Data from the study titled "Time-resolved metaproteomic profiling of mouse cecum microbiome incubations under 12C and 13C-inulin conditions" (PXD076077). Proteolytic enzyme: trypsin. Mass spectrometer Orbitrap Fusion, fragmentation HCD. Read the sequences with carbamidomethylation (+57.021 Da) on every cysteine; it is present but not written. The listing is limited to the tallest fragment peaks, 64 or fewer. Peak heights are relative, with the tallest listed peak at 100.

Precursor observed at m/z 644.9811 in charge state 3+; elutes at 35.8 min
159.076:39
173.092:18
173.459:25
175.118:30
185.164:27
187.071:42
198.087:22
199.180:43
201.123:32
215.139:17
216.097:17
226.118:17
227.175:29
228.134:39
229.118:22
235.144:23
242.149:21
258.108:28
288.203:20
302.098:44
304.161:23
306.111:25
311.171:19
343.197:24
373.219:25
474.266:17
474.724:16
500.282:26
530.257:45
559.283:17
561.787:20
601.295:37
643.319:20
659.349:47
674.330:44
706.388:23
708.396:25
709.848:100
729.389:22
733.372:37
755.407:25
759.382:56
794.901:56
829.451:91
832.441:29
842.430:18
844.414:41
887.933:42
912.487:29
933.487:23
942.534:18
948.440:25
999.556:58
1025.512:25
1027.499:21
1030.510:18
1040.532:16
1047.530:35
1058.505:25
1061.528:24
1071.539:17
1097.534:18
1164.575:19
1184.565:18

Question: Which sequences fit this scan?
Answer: GTGEAVAFENIDKAPEER
Probability: 99%
Not ruled out: none

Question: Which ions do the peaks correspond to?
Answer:
175.12	y1
304.16	y2
530.26	y4
601.30	y5
729.39	y6
844.41	y7
1071.54	y9
674.33	y11^2+
709.85	y12^2+
759.38	y13^2+
794.90	y14^2+
887.93	y16^2+
159.08	b2
216.10	b3
198.09	b3-H2O
242.15	internal-AVA
258.11	internal-GEA